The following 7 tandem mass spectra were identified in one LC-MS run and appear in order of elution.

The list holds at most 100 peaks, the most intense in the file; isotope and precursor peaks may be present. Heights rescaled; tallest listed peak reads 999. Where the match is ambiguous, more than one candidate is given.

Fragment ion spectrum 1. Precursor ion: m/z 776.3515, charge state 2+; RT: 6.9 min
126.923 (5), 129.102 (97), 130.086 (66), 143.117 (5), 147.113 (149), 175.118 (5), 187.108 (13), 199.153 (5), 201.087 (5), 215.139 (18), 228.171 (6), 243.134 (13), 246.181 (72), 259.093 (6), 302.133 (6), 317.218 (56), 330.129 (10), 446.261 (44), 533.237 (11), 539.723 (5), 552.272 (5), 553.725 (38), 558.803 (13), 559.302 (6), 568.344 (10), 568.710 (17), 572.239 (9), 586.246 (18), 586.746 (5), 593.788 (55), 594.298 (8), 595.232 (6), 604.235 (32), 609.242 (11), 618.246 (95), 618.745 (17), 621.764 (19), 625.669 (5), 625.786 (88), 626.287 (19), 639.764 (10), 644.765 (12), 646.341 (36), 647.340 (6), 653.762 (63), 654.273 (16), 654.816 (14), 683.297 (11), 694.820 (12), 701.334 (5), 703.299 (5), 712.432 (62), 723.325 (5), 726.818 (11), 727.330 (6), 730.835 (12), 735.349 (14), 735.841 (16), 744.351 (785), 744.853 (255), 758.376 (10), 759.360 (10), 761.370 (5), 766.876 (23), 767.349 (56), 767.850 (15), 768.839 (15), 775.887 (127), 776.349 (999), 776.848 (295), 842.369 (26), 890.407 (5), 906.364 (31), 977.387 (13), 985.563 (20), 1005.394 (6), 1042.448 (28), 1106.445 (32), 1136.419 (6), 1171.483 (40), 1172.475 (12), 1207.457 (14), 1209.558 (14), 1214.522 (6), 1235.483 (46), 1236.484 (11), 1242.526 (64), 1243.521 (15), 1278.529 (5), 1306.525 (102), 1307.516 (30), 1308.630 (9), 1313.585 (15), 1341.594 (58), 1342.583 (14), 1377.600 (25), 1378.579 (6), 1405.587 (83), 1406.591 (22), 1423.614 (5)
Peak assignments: prec++ at 776.349 | prec-CH4SO++ at 744.351 | prec++ M+1 at 776.848 | prec-CH4SO++ M+1 at 744.853 | y1 at 147.113 | b12 at 1306.525 | y1-H2O at 129.102 | b11++ at 618.246 | y11++ at 625.786 | b13 at 1405.587 | y2 at 246.181 | y1-NH3 at 130.086 | b12-CH4SO at 1242.526 | b12++ at 653.762 | b13-CH4SO at 1341.594 | y3 at 317.218 | prec-H2O++ at 767.349 | y11-CH4SO++ at 593.788 | b11 at 1235.483 | y4 at 446.261 | b11-CH4SO at 1171.483 | b10++ at 553.725 | y6 at 646.341 | b10 at 1106.445 | b8 at 906.364 | b10-CH4SO at 1042.448 | b8-CH4SO at 842.369 | a13 at 1377.600 | b13 M+1 at 1406.591 | y11++ M+1 at 626.287 | b11++ M+1 at 618.745 | b12-CH4SO M+1 at 1243.521 | prec-H2O++ M+1 at 767.850 | b2 at 187.108 | y13-CH4SO++ at 694.820 | b12-H2O++ at 644.765 | y12++ at 683.297 | b11 M+1 at 1236.484 | b11-H2O++ at 609.242 | y13++ at 726.818 | internal-AEE at 330.129 | y6 M+1 at 647.340 | b3 at 302.133 | internal-EE at 259.093 | y2-H2O at 228.171 | a12 at 1278.529 | y8 at 890.407 | y7 at 761.370 | internal-AE at 201.087 | b13++ at 703.299 | y10++ at 552.272
Putative peptide: VSDM[Oxidation]GREDAEEAVK
Assignment confidence: 99%
Molecular formula: C61H102N18O27S | From protein: Succinate-semialdehyde dehydrogenase, mitochondrial (Aldh5a1, A0A2B4RKS5)

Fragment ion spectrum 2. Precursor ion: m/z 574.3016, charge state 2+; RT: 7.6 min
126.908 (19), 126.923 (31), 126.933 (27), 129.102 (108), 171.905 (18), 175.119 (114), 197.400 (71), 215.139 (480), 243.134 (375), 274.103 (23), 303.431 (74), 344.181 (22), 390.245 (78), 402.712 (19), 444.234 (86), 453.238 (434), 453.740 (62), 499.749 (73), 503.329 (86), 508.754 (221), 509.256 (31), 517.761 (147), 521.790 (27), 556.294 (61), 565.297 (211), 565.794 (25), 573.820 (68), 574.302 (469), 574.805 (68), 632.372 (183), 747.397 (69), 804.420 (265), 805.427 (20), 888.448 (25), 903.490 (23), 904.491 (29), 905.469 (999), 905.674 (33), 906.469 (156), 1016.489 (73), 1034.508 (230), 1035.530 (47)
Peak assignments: y8 at 905.469 | a2 at 215.139 | prec++ at 574.302 | y8++ at 453.238 | b2 at 243.134 | y7 at 804.420 | y9 at 1034.508 | y9-H2O++ at 508.754 | prec-H2O++ at 565.297 | y5 at 632.372 | y8 M+1 at 906.469 | y9++ at 517.761 | y1 at 175.119 | y8-H2O++ at 444.234 | y4 at 503.329 | y3 at 390.245 | y6 at 747.397 | prec++ M+1 at 574.805 | y8++ M+1 at 453.740 | y9-H2O++ M+1 at 509.256 | y8-NH3 at 888.448 | prec-H2O++ M+1 at 565.794 | internal-TGD at 274.103 | b3 at 344.181 | y7 M+1 at 805.427 | y7++ at 402.712
Putative peptide: IETGDELSKR
Assignment confidence: 99%
Molecular formula: C47H82N14O19 | From protein: Coactosin-like protein (COTL1, A0A2B4SSA2)

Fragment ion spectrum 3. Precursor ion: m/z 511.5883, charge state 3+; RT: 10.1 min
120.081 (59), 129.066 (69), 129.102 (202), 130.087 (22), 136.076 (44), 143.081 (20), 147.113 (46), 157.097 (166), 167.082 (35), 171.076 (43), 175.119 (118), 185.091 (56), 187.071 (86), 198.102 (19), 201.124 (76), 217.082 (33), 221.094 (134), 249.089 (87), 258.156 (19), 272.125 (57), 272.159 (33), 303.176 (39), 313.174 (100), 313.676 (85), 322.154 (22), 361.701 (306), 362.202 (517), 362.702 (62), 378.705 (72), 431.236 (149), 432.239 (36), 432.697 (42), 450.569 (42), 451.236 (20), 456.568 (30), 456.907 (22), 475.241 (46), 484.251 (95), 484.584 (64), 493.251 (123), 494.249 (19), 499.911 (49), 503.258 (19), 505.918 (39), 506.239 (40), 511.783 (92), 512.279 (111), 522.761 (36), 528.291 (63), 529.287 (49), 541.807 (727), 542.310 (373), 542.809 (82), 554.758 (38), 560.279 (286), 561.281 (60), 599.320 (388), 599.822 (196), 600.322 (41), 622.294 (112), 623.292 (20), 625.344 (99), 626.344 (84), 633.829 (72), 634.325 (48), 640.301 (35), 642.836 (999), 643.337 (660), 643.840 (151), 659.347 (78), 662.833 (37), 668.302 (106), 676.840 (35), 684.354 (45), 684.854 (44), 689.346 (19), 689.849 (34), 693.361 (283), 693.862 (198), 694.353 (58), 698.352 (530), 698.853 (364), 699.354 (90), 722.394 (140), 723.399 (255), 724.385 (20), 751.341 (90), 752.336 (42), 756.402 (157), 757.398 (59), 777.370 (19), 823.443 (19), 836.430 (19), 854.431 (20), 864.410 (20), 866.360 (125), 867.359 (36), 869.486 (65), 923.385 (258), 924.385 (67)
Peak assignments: y11++ at 642.836 | y9++ at 541.807 | y11++ M+1 at 643.337 | y10++ at 599.320 | y9++ M+1 at 542.310 | y4 at 560.279 | y12++ at 693.361 | y12++ M+1 at 693.862 | y10++ M+1 at 599.822 | y6 at 756.402 | y11++ M+2 at 643.840 | y3 at 431.236 | a2 at 221.094 | y1 at 175.119 | b2 at 249.089 | y9++ M+2 at 542.809 | y5 at 659.347 | y11-H2O++ at 633.829 | y6++ at 378.705 | y7 at 869.486 | y4 M+1 at 561.281 | b3-CH4SO at 272.125 | b2-CH4SO at 185.091 | y11-H2O++ M+1 at 634.325 | y12-H2O++ at 684.354 | y12-H2O++ M+1 at 684.854 | y10++ M+2 at 600.322 | y2 at 303.176 | y3 M+1 at 432.239
Putative peptide: M[Oxidation]TSDGRLPVEQQR
Assignment confidence: 99%
Molecular formula: C61H105N21O23S | From protein: Mitochondrial 2-oxoglutarate/malate carrier protein (SLC25A11, A0A2B4SRG8)

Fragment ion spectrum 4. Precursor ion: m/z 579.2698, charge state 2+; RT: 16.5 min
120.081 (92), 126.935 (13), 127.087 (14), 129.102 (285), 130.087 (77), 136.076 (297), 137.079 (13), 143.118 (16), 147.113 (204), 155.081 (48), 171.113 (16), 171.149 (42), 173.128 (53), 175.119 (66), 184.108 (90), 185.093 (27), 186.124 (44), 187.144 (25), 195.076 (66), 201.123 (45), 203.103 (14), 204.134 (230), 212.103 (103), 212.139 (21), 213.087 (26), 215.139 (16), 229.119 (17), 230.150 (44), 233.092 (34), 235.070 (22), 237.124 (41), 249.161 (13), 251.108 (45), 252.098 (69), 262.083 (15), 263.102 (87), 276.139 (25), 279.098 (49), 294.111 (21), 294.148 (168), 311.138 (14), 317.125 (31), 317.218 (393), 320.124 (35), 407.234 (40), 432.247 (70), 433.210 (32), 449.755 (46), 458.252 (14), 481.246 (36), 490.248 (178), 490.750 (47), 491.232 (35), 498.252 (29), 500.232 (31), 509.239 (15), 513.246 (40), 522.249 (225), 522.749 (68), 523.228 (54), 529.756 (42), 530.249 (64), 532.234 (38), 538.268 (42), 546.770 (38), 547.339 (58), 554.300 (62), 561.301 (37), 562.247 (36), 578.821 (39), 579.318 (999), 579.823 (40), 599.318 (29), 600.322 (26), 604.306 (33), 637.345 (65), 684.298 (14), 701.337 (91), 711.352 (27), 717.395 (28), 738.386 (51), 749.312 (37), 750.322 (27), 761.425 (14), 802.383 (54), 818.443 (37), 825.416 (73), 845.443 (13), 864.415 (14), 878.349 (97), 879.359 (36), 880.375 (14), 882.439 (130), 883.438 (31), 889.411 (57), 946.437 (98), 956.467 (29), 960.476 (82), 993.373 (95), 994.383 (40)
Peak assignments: y1-H2O at 129.102 | y9++ at 522.249 | y1 at 147.113 | y9-CH4SO++ at 490.248 | y2 at 294.148 | y8-CH4SO at 882.439 | b2 at 212.103 | y8 at 946.437 | imm F at 120.081 | y5 at 701.337 | a2 at 184.108 | y1-NH3 at 130.087 | y7-CH4SO at 825.416 | b3-NH3 at 252.098 | y9++ M+1 at 522.749 | b2-NH3 at 195.076 | y4 at 554.300 | y7 at 889.411 | y6 at 802.383 | y6-CH4SO at 738.386 | y9-CH4SO++ M+1 at 490.750 | y2-CH4SO at 230.150 | y3 at 407.234 | y9-H2O++ at 513.246 | y8-CH4SO M+1 at 883.438 | y2-H2O at 276.139 | internal-TM[Oxidation]FI at 509.239
Putative peptide: NPGSTM[Oxidation]FIM[Oxidation]K
Assignment confidence: 99%
Molecular formula: C49H80N12O16S2 | From protein: methylmalonate-semialdehyde dehydrogenase (CoA acylating) (Aldh6a1, A0A2B4SDV5)

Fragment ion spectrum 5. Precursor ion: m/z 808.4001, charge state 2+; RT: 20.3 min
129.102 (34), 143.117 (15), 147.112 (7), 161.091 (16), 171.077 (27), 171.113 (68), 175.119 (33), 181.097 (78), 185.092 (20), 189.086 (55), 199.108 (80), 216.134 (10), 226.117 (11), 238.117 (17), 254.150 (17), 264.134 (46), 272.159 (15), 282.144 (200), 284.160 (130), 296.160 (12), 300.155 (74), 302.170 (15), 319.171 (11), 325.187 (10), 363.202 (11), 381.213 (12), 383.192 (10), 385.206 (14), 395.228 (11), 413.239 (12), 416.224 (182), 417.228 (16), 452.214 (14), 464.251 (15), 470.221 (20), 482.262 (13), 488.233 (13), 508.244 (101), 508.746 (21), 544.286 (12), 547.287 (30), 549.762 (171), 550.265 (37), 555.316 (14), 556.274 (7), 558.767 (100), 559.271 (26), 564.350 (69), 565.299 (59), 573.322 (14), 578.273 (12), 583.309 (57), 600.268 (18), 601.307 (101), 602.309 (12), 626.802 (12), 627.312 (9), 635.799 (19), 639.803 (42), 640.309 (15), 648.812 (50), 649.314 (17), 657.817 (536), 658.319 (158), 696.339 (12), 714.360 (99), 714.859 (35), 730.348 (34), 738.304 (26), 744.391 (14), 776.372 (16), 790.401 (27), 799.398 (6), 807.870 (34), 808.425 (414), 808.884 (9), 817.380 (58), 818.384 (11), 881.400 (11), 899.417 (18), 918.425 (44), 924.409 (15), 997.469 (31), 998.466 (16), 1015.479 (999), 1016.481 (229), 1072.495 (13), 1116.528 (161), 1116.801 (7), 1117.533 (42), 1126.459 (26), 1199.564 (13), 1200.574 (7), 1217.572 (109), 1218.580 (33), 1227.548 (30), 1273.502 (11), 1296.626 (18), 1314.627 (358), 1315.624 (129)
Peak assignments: y13++ at 657.817 | y13 at 1314.627 | internal-PTT-H2O at 282.144 | y4 at 416.224 | y11-H2O++ at 549.762 | y11 at 1116.528 | y13++ M+1 at 658.319 | b3-H2O at 284.160 | y13 M+1 at 1315.624 | y12 at 1217.572 | y6 at 601.307 | y10++ at 508.244 | y11++ at 558.767 | y14++ at 714.360 | internal-PT at 199.108 | internal-PT-H2O at 181.097 | internal-PTT at 300.155 | internal-PT-CO at 171.113 | y8 at 817.380 | b6-H2O at 583.309 | b2 at 189.086 | y13-H2O++ at 648.812 | y9 at 918.425 | y11 M+1 at 1117.533 | y11-H2O++ M+1 at 550.265 | y14++ M+1 at 714.859 | y7 at 730.348 | y1 at 175.119 | y12 M+1 at 1218.580 | b2-H2O at 171.077 | y11++ M+1 at 559.271 | y10++ M+1 at 508.746 | y13-H2O at 1296.626 | y13-H2O++ M+1 at 649.314 | y4 M+1 at 417.228 | a2 at 161.091 | b3 at 302.170 | b5-H2O at 482.262 | y12-H2O at 1199.564 | y6 M+1 at 602.309 | y5 at 544.286 | internal-LPTT at 413.239 | b4-H2O at 381.213 | y8 M+1 at 818.384 | y3 at 319.171 | internal-QP at 226.117 | y12-H2O M+1 at 1200.574 | prec-H2O++ at 799.398
Putative peptide: TSLPTTPTSEGQPGSR
Assignment confidence: 99%
Molecular formula: C66H110N20O27 | From protein: Apoptotic chromatin condensation inducer in the nucleus (Acin1, A0A2B4RWZ5)

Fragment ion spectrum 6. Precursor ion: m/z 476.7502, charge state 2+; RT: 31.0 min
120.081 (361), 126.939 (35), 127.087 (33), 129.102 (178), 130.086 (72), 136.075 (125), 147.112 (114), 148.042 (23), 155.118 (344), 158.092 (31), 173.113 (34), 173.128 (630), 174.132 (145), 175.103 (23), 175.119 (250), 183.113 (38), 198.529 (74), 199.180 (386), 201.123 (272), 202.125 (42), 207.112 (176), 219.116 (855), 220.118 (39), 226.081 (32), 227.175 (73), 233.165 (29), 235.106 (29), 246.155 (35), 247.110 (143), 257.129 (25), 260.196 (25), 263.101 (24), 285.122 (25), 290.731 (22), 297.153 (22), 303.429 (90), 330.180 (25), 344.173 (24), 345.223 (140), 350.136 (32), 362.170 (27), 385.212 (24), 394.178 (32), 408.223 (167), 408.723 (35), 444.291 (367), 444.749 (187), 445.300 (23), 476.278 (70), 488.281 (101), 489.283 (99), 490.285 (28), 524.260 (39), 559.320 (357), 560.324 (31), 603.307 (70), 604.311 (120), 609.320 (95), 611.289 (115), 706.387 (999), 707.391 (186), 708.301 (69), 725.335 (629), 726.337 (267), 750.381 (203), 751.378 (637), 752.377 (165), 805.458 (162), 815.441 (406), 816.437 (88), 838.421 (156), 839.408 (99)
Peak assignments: y6 at 706.387 | a2 at 219.116 | y4 at 444.291 | imm F at 120.081 | y5 at 559.320 | y1 at 175.119 | prec-CH4SO++ at 444.749 | y6 M+1 at 707.391 | y7 at 805.458 | b2 at 247.110 | y3 at 345.223 | a2 M+1 at 220.118 | b2-CH4SO at 183.113 | y2 at 246.155 | b3 at 394.178 | y1-NH3 at 158.092 | y5 M+1 at 560.324 | internal-VFD at 362.170 | b3-CH4SO at 330.180
Putative peptide: M[Oxidation]VFDVVAR
Assignment confidence: 99%
Molecular formula: C42H69N11O12S | From protein: Guanine nucleotide-binding protein G(O) subunit alpha (GNAO1, A0A2B4T2E0)

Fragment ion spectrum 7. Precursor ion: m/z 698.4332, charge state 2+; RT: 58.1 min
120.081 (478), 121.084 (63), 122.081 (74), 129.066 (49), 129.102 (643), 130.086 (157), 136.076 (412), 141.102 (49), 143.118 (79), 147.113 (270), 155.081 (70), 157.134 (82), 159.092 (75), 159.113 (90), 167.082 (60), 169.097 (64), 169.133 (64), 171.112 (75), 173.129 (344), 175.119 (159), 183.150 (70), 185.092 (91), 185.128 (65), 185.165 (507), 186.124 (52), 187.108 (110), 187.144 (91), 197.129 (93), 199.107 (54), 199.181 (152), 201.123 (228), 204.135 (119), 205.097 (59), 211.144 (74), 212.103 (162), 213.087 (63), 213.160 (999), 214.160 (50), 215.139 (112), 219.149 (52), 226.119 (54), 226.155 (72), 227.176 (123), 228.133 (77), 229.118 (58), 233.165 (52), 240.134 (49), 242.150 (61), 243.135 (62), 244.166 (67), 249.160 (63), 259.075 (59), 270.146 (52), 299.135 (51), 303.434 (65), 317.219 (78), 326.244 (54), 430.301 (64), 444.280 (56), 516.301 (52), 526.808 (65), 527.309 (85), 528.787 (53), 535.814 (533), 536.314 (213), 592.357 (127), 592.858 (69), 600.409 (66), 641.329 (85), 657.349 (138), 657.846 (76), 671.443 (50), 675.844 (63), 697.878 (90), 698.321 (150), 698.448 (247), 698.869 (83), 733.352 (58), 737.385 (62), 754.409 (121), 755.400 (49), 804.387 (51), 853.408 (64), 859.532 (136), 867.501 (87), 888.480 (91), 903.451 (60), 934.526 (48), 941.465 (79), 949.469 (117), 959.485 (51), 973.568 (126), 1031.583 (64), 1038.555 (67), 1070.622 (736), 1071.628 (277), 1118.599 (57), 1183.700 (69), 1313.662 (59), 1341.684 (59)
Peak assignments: b2 at 213.160 | y11 at 1070.622 | y1-H2O at 129.102 | y11++ at 535.814 | a2 at 185.165 | y11 M+1 at 1071.628 | y1 at 147.113 | y11++ M+1 at 536.314 | y1-NH3 at 130.086 | y9 at 859.532 | y12++ at 592.357 | y10 at 973.568 | y2 at 204.135 | y2-NH3 at 187.108 | y11-H2O++ M+1 at 527.309 | y3 at 317.219 | y12++ M+1 at 592.858 | y12 at 1183.700 | y6 at 600.409 | y11-H2O++ at 526.808 | y4 at 430.301 | internal-AGL at 242.150 | b3 at 326.244 | y2-H2O at 186.124 | internal-PNS at 299.135 | y7 at 671.443
Putative peptide: IVIPNSTAGLIIGK
Assignment confidence: 99%
Molecular formula: C64H114N16O18 | From protein: Poly [ADP-ribose] polymerase (Parp1, A0A2B4RLJ4)

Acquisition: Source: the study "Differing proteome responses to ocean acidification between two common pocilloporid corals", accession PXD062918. Derived from Stylophora pistillata. The sample: material: whole body tissue; treatment: seawater pCO2 ~940 ppm; time: 62 days; medium: seawater at 28 C; method: Q Exactive HF, label-free. The digesting enzyme was trypsin. The spectra were recorded with HCD fragmentation.